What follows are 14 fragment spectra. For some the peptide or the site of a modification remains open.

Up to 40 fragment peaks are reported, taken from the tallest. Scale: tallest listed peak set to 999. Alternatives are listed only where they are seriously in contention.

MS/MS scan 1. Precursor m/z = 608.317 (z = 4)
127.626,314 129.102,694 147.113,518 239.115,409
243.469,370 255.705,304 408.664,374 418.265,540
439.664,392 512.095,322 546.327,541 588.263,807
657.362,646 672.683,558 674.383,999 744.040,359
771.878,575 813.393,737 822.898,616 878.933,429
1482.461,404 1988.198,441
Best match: [Carbamidomethyl]-KESADPEEIRTATGTLQQASLK
Confidence: long shot
Other possibilities: KE[Carbamidomethyl]SADPEEIRTATGTLQQASLK (long shot)
Neutral mass: 2429.239 Da
Peak annotations for the leading candidate:
* 129.102 = y1-H2O
* 147.113 = y1
* 418.265 = y4
* 546.327 = y5
* 588.263 = b5
* 657.362 = y6-NH3
* 674.383 = y6
* 771.878 = b14++
* 813.393 = b15-H2O++
* 878.933 = b16++

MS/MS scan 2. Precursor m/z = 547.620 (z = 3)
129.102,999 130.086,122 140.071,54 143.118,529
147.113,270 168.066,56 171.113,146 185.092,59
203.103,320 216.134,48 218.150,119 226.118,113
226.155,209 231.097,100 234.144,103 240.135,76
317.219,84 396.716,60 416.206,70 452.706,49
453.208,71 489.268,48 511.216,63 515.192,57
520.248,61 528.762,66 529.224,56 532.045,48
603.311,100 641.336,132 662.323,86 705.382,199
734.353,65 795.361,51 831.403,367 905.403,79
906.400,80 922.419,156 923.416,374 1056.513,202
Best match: TEKPKPQPMNGDVAK selected as M+1
Confidence: near certain
PTMs: none | Protein match: Uncharacterized protein LOC113501910 isoform X1 (LOC113501910, A0A7E5WED3) | Location: 192-206 | Taxon: Trichoplusia ni | Neutral mass: 1639.838 Da (M+1 peak) | Order not shown by the fragments: T1-E2, P4-K5, P6-Q7, G11-D12
Peak annotations:
* 129.102 = y1-H2O
* 130.086 = y1-NH3
* 143.118 = int VA-CO
* 147.113 = y1
* 171.113 = int VA
* 203.103 = a2
* 218.150 = y2
* 226.118 = int PQ
* 226.155 = int KP
* 231.097 = b2
* 317.219 = y3
* 396.716 = b7-NH3++
* 416.206 = y8++
* 489.268 = y5
* 515.192 = int PMNGD
* 520.248 = y10-NH3++
* 528.762 = y10++
* 603.311 = y6
* 641.336 = y12++
* 662.323 = b12++
* 705.382 = y13++
* 734.353 = y7
* 831.403 = y8
* 1056.513 = y10

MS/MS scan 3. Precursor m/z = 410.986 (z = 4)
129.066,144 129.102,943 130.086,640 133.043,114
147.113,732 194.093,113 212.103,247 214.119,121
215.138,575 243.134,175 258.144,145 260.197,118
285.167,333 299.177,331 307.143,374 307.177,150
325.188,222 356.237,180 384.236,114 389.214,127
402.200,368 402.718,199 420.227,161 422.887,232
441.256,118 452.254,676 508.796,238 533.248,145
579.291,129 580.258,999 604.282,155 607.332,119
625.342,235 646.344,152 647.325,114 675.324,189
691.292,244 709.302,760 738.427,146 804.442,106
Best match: RQVGT[Dehydrated]TLVNRTQGTK
Confidence: toss-up
Other possibilities: RQVGTT[Dehydrated]LVNRTQGTK (toss-up)
Protein match: Small ribosomal subunit protein eS1 (LOC113498677, A0A7E5W2S7) | Location: 42-56 | Taxon: Trichoplusia ni | Neutral mass: 1639.915 Da
Peak annotations for the leading candidate:
* 129.102 = y1-H2O
* 130.086 = y1-NH3
* 147.113 = y1
* 285.167 = b2
* 356.237 = a3
* 384.236 = b3
* 402.718 = y7++
* 441.256 = b4
* 452.254 = y8++
* 508.796 = y9++
* 607.332 = b6-H2O
* 625.342 = b6
* 738.427 = b7

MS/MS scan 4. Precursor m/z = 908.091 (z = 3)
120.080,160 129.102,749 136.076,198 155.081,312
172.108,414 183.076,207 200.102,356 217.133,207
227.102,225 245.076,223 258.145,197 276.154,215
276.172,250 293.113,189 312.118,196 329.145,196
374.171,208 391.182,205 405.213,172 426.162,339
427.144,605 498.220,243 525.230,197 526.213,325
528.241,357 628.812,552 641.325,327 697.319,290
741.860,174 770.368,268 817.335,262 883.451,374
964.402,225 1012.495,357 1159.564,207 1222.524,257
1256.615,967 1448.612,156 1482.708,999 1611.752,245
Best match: QAEDVYEFKEPEPFELELHDEK selected as M+1
Confidence: near certain
PTMs: none | Protein match: AT-rich interactive domain-containing protein 4A isoform X2 (LOC113504862, A0A7E5WQX1) | Location: 890-911 | Taxon: Trichoplusia ni | Neutral mass: 2721.251 Da (M+1 peak) | Order not shown by the fragments: Q1-A2, D4-K9, P11-E12, E21-K22
Peak annotations:
* 120.080 = immonium F
* 129.102 = y1-H2O
* 136.076 = immonium Y
* 172.108 = a2
* 183.076 = b2-NH3
* 200.102 = b2
* 227.102 = int EP
* 245.076 = int ED
* 258.145 = y2-H2O
* 276.154 = y2
* 276.172 = int FK
* 293.113 = int YE
* 312.118 = b3-NH3
* 329.145 = b3
* 374.171 = int EPF
* 391.182 = y3
* 405.213 = int EFK
* 426.162 = b4-H2O
* 427.144 = b4-NH3
* 525.230 = b5-H2O
* 526.213 = b5-NH3
* 528.241 = y4
* 628.812 = y10++
* 641.325 = y5
* 741.860 = y12++
* 770.368 = y6
* 817.335 = b7-H2O
* 883.451 = y7
* 964.402 = b8-H2O
* 1012.495 = y8
* 1159.564 = y9
* 1222.524 = b10-NH3
* 1256.615 = y10
* 1448.612 = b12-NH3
* 1482.708 = y12
* 1611.752 = y13

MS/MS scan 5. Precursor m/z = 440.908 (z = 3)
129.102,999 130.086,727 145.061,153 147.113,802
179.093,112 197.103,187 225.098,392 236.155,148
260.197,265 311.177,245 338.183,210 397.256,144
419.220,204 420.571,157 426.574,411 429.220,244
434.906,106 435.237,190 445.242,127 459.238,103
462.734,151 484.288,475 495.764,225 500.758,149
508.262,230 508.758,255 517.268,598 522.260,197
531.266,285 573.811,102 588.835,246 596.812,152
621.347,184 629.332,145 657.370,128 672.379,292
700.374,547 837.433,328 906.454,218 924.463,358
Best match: [Carbamyl]-TQRISAHSHIK
Confidence: very likely
PTMs: carbamylation on the N-terminus | Protein match: RuvB-like helicase (LOC113495045, A0A7E5VM91) | Location: 12-22 | Taxon: Trichoplusia ni | Neutral mass: 1319.702 Da | Order not shown by the fragments: Q2-R3, I4-S5
Peak annotations:
* 129.102 = y1-H2O
* 130.086 = y1-NH3
* 145.061 = b1
* 147.113 = y1
* 197.103 = int HS-CO
* 225.098 = int HS
* 260.197 = y2
* 311.177 = y5++
* 338.183 = y6-NH3++
* 397.256 = y3
* 419.220 = b7++
* 429.220 = b3
* 434.906 = precursor-H2O+++
* 435.237 = precursor-NH3+++
* 462.734 = b8++
* 484.288 = y4
* 522.260 = b9-H2O++
* 531.266 = b9++
* 588.835 = y10++
* 621.347 = y5
* 629.332 = b5
* 672.379 = a6
* 700.374 = b6
* 837.433 = b7
* 906.454 = b8-H2O
* 924.463 = b8

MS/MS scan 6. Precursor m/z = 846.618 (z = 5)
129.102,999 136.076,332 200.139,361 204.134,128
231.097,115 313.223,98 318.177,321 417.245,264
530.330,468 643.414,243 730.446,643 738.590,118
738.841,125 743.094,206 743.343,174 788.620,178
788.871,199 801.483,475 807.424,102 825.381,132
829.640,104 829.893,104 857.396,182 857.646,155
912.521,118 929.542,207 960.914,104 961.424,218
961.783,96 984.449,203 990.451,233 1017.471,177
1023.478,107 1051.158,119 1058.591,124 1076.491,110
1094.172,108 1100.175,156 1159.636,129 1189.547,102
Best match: AKIEDDEYKTEEQTYYSIAHTVHESVTEQASILVNGK selected as M+3
Confidence: very likely
PTMs: none | Protein match: ATP-dependent helicase brm (LOC113492515, A0A7E5VBY5) | Location: 819-855 | Taxon: Trichoplusia ni | Neutral mass: 4228.054 Da (M+3 peak) | Order not shown by the fragments: A1-K2, E4-V26, G36-K37
Peak annotations:
* 129.102 = y1-H2O
* 136.076 = immonium Y
* 200.139 = b2
* 204.134 = y2
* 231.097 = int TE
* 313.223 = b3
* 318.177 = y3
* 417.245 = y4
* 530.330 = y5
* 643.414 = y6
* 730.446 = y7
* 801.483 = y8
* 912.521 = y9-NH3
* 929.542 = y9
* 1058.591 = y10
* 1159.636 = y11

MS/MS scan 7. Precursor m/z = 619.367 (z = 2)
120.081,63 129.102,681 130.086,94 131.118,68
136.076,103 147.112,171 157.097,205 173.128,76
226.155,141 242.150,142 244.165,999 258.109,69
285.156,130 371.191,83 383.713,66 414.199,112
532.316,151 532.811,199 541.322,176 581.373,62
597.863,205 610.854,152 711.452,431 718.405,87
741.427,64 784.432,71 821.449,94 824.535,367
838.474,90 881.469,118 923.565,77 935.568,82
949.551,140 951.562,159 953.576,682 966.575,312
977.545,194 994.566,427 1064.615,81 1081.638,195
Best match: [Carbamyl]-LQEITRPIPK
Confidence: very likely
PTMs: carbamylation on the N-terminus | Neutral mass: 1236.719 Da | Order not shown by the fragments: T5-R6, P7-I8
Peak annotations:
* 129.102 = a1
* 130.086 = y1-NH3
* 147.112 = y1
* 157.097 = b1
* 226.155 = y2-H2O
* 244.165 = y2
* 258.109 = int QE
* 285.156 = b2
* 371.191 = int QEI
* 383.713 = b6-H2O++
* 414.199 = b3
* 532.316 = y9-H2O++
* 532.811 = y9-NH3++
* 541.322 = y9++
* 610.854 = precursor-NH3++
* 711.452 = y6
* 784.432 = b6
* 824.535 = y7
* 935.568 = y8-H2O
* 953.576 = y8
* 966.575 = a8
* 977.545 = b8-NH3
* 994.566 = b8
* 1064.615 = y9-NH3
* 1081.638 = y9

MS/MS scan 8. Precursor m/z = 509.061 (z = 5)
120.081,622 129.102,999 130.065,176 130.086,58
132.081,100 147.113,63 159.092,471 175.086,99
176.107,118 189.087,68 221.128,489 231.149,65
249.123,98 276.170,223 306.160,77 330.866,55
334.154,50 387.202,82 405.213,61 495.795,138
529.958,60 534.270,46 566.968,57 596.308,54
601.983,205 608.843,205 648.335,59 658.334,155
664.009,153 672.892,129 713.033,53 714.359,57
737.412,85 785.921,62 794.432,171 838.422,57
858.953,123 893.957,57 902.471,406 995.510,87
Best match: [Carbamidomethyl]-VFTFWSENEKPEVRRFGVEK
Confidence: likely
Neutral mass: 2540.269 Da
Peak annotations:
* 120.081 = immonium F
* 129.102 = a1
* 130.086 = y1-NH3
* 147.113 = y1
* 159.092 = immonium W
* 221.128 = int FT-CO
* 249.123 = int FT
* 276.170 = a2
* 306.160 = int FW-CO
* 330.866 = y8+++
* 334.154 = int FW
* 387.202 = b3-H2O
* 405.213 = b3
* 495.795 = y8++
* 529.958 = y13+++
* 534.270 = b4-H2O
* 601.983 = y15+++
* 608.843 = y10++
* 664.009 = y16+++
* 672.892 = y11++
* 713.033 = y17+++
* 737.412 = y12++
* 785.921 = y13-NH3++
* 794.432 = y13++
* 858.953 = y14++
* 893.957 = y15-NH3++
* 902.471 = y15++
* 995.510 = y16++

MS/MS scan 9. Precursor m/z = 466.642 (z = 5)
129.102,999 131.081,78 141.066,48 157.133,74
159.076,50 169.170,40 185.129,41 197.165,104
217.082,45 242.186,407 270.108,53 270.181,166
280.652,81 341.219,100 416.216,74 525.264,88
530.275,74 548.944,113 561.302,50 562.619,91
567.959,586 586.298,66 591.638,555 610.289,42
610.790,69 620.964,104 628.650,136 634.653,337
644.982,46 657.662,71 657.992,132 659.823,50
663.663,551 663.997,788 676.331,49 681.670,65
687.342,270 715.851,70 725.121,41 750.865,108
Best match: [Carbamidomethyl]-VLASEAGARVVC[Carbamidomethyl]LDRDC[Carbamidomethyl]RPK
Confidence: likely
Neutral mass: 2328.174 Da
Peak annotations:
* 129.102 = a1
* 131.081 = int AS-CO
* 141.066 = int AS-H2O
* 157.133 = int LA-CO
* 159.076 = int AS
* 185.129 = int LA
* 217.082 = int SE
* 242.186 = a2
* 270.181 = b2
* 280.652 = y4++
* 341.219 = b3
* 416.216 = y6++
* 530.275 = y8++
* 567.959 = y14+++
* 591.638 = y15+++
* 610.289 = y9++
* 634.653 = y16+++
* 659.823 = y10++
* 663.663 = y17+++
* 663.997 = y17+++ isotope
* 687.342 = y18+++

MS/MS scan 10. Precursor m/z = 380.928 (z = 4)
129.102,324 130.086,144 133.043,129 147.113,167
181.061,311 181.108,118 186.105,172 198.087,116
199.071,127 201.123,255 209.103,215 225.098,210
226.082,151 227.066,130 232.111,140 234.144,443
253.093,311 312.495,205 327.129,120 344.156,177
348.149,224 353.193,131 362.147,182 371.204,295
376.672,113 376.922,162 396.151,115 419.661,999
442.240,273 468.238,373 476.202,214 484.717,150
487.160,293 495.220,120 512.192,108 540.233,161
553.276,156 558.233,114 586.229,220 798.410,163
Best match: QDT[Dehydrated]C[Carbamidomethyl]VHDLQAHSK
Confidence: likely
Other possibilities: QD[Dehydrated]TC[Carbamidomethyl]VHDLQAHSK (long shot)
Protein match: F-box-like/WD repeat-containing protein TBL1XR1 (LOC113492719, A0A7E5VCX7) | Location: 371-383 | Taxon: Trichoplusia ni | Neutral mass: 1519.683 Da
Peak annotations for the leading candidate:
* 129.102 = y1-H2O
* 130.086 = y1-NH3
* 133.043 = immonium C(cam)
* 147.113 = y1
* 181.061 = int DT[Dehydrated]-H2O
* 181.108 = int AH-CO
* 186.105 = y3++
* 199.071 = int DT[Dehydrated]
* 209.103 = int AH
* 225.098 = int HS
* 226.082 = b2-H2O
* 227.066 = b2-NH3
* 234.144 = y2
* 253.093 = int HD
* 312.495 = y8+++
* 327.129 = b3
* 353.193 = y3-H2O
* 362.147 = b6++
* 371.204 = y3
* 376.672 = precursor-NH3++++
* 376.922 = precursor-NH3++++ isotope
* 419.661 = b7++
* 442.240 = y4
* 468.238 = y8++
* 476.202 = b8++
* 487.160 = b4
* 512.192 = int C[Carbamidomethyl]VHD
* 540.233 = b9++
* 553.276 = y5-NH3
* 558.233 = a5
* 586.229 = b5
* 798.410 = y7

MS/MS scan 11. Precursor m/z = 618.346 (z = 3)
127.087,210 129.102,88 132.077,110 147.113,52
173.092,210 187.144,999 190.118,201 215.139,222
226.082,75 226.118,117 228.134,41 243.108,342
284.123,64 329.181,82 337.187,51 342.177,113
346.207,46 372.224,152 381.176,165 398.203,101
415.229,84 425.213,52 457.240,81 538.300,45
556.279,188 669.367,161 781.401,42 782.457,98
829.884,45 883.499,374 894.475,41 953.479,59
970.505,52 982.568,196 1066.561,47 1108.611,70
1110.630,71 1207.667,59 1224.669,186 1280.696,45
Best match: not identified
Neutral mass: 1852.016 Da

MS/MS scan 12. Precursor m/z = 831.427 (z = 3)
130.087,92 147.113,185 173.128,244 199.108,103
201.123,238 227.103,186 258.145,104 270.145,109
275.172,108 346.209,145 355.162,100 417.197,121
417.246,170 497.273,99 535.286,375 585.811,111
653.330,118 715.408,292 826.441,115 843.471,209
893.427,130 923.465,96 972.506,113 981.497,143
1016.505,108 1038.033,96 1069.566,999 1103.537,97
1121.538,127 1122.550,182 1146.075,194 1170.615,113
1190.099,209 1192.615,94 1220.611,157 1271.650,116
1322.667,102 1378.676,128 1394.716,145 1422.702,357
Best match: ISSELFARGC[Carbamidomethyl]VTTPEQGLQAAQK selected as M+1
Confidence: near certain
PTMs: carbamidomethylation on C10 | Neutral mass: 2491.259 Da (M+1 peak) | Order not shown by the fragments: I1-S2, S3-E4, F6-C10, G17-Q19
Peak annotations:
* 130.087 = y1-NH3
* 147.113 = y1
* 173.128 = a2
* 199.108 = int TP
* 201.123 = b2
* 227.103 = int PE
* 258.145 = y2-NH3
* 270.145 = b3-H2O
* 275.172 = y2
* 346.209 = y3
* 355.162 = int PEQ
* 417.197 = b4
* 417.246 = y4
* 535.286 = y10++
* 585.811 = y11++
* 653.330 = int PEQGLQ
* 715.408 = y7
* 826.441 = y8-NH3
* 843.471 = y8
* 972.506 = y9
* 981.497 = y18++
* 1069.566 = y10
* 1103.537 = b10-H2O
* 1121.538 = b10
* 1122.550 = b10 isotope
* 1146.075 = y21++
* 1170.615 = y11
* 1192.615 = a11
* 1220.611 = b11
* 1271.650 = y12
* 1394.716 = a13
* 1422.702 = b13

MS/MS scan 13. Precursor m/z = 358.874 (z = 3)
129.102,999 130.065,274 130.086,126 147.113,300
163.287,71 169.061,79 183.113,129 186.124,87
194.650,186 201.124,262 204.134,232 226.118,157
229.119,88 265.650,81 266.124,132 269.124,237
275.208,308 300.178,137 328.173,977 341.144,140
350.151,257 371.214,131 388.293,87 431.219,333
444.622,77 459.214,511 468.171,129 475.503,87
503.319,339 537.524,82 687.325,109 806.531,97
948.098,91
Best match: [Carbamidomethyl]-RNMLDIKK
Confidence: likely
Neutral mass: 1073.600 Da
Peak annotations:
* 129.102 = y1-H2O
* 130.086 = y1-NH3
* 147.113 = y1
* 194.650 = y3++
* 201.124 = int LD-CO
* 229.119 = int LD
* 275.208 = y2
* 300.178 = a2
* 328.173 = b2
* 388.293 = y3
* 431.219 = a3
* 459.214 = b3
* 503.319 = y4
* 687.325 = b5

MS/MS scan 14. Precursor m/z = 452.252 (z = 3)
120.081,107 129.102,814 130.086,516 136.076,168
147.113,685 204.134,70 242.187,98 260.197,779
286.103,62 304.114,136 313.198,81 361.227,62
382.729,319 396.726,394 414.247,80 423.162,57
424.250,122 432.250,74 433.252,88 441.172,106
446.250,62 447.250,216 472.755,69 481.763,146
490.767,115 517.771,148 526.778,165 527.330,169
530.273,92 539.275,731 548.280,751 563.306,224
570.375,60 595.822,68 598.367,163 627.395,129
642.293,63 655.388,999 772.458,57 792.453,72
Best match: [Carbamyl]-IRTLAGHTSDLK
Confidence: very likely
PTMs: carbamylation on the N-terminus | Protein match: Ferritin light chain (Fer2LCH, A0A7E5WUT2) | Location: 194-205 | Taxon: Trichoplusia ni | Neutral mass: 1353.734 Da | Order not shown by the fragments: I1-R2
Peak annotations:
* 129.102 = a1
* 130.086 = y1-NH3
* 147.113 = y1
* 242.187 = y2-H2O
* 260.197 = y2
* 286.103 = int TSD-H2O
* 304.114 = int TSD
* 313.198 = b2
* 396.726 = b7++
* 414.247 = b3
* 441.172 = int HTSD
* 446.250 = precursor-H2O+++
* 447.250 = b8++
* 481.763 = b9-H2O++
* 490.767 = b9++
* 527.330 = b4
* 539.275 = b10-H2O++
* 548.280 = b10++
* 563.306 = y5
* 570.375 = a5
* 595.822 = b11-H2O++
* 598.367 = b5
* 627.395 = a6
* 655.388 = b6
* 792.453 = b7

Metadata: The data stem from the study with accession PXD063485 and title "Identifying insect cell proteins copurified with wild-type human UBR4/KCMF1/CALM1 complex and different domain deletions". Material from Trichoplusia ni was analysed. Sample conditions: strain: High Five cells; material: purified recombinant human UBR4/KCMF1/CALM1 complex with copurified insect proteins; extract: HisTrap affinity and size-exclusion purification. Enzyme used for proteolysis: trypsin. Instrument and fragmentation method: Orbitrap Exploris 480, HCD.